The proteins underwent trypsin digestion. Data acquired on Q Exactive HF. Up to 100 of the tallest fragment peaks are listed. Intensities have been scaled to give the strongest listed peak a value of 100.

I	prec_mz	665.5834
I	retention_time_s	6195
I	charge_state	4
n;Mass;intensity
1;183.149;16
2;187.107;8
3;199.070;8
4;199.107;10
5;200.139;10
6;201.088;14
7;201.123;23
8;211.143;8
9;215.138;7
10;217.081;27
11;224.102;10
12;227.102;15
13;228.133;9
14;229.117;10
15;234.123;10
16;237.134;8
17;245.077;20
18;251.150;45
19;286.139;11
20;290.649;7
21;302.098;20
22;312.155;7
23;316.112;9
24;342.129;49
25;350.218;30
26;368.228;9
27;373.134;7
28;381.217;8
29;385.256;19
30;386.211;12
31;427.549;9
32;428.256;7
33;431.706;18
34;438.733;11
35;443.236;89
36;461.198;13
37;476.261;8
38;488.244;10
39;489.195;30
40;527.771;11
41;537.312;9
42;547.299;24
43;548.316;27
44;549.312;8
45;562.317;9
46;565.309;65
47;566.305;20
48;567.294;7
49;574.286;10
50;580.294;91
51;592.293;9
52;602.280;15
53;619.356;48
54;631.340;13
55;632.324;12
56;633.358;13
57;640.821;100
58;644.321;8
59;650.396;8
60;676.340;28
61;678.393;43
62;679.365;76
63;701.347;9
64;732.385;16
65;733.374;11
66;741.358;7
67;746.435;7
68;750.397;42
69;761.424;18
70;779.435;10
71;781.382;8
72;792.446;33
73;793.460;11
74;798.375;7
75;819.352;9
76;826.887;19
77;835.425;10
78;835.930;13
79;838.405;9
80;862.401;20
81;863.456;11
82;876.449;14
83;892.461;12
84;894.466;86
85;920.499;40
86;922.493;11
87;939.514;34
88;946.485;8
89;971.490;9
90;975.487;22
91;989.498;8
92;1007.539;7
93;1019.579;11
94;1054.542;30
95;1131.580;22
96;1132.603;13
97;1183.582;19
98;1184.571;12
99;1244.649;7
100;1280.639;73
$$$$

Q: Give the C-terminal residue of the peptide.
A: Arginine, R.

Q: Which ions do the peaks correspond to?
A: {"386.211": "y3 +PNR", "443.236": "y4 +G", "580.294": "y5 +H", "290.649": "y5^2", "679.365": "y6 +V", "792.446": "y7 +I", "939.514": "y8 +F", "1054.542": "y9 +D", "527.771": "y9^2", "1183.582": "y10 +E", "592.293": "y10^2", "1280.639": "y11 +P", "640.821": "y11^2", "427.549": "y11^3", "676.340": "y12^2 +A", "798.375": "y14^2 +DE", "826.887": "y15^2 +G", "251.150": "b2 +IH", "350.218": "b3 +V", "565.309": "b6 +GSA", "678.393": "b7 +L", "779.435": "b8 +T", "894.466": "b9 +D", "922.493": "y8-17", "476.261": "b5-18", "547.299": "b6-18", "761.424": "b8-18", "381.217": "b8-18^2", "876.449": "b9-18", "438.733": "b9-18^2", "537.312": "a6", "650.396": "a7", "199.070": "internal TD-18", "199.107": "internal PE-28", "201.088": "internal EA", "201.123": "internal DL-28", "215.138": "internal LT", "217.081": "internal TD", "227.102": "internal PE", "229.117": "internal DL", "237.134": "internal HV", "245.077": "internal DE", "286.139": "internal DLG", "302.098": "internal GDE", "316.112": "internal DEA", "342.129": "internal PED", "373.134": "internal GDEA", "489.195": "internal PEDF", "602.280": "internal PEDFI", "701.347": "internal PEDFIV"}

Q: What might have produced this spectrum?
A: IHVGSALTDLGDEAPEDFIVHGPNR [secure]

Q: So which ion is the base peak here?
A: Ion: y11^2. m/z: 640.821. Corresponds to the last 11 residues (PEDFIVHGPNR), charge 2+.